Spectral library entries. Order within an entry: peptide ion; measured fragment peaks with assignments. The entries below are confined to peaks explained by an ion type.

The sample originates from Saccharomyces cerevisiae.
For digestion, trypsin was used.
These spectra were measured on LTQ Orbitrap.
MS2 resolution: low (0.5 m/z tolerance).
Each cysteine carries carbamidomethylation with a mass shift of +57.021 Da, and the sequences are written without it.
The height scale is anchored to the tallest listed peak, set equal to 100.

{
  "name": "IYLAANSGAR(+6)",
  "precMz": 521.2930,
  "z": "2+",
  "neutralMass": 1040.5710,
  "peak_mz": [765.42, 646.47, 512.50, 510.14, 396.30, 390.29, 277.10, 249.27],
  "height": [100, 53, 49, 30, 11, 8, 33, 16],
  "ion": ["y8", "b6", "parent-H2O^2", "y5", "y4", "b3", "b2", "a2"]
}
P(correct): 90%